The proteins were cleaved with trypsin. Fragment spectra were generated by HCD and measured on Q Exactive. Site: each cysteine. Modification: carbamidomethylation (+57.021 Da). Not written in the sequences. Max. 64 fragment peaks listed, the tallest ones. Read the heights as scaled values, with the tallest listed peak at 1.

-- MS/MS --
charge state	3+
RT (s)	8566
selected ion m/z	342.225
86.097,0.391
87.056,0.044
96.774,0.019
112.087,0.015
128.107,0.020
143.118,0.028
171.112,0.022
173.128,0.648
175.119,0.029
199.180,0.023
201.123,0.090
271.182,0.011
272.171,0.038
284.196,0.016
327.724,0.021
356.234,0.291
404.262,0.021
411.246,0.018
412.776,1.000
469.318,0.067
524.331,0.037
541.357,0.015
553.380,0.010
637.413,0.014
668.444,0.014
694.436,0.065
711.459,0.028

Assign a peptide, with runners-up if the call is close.
SLIGLLRPR (99%)

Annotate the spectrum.
y1: 175.119
y2: 272.171
y4: 541.357
y4²⁺: 271.182
y5²⁺: 327.724
y6: 711.459
y6²⁺: 356.234
y7²⁺: 412.776
y8²⁺: 469.318
b2: 201.123
y3-NH3: 411.246
y4-NH3: 524.331
y5-NH3: 637.413
y6-NH3: 694.436
y7-NH3²⁺: 404.262
a2: 173.128
internal IG-CO: 143.118
internal IG: 171.112
internal LIG: 284.196
Imm-L/I: 86.097
Imm-R-NH3: 112.087

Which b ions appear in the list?
b2.

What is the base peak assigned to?
m/z 412.776 corresponds to y7²⁺, i.e. the last 7 residues (IGLLRPR), charge 2+.

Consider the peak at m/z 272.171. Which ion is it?
m/z 272.171 = y2; the last 2 residues (PR), charge 1+.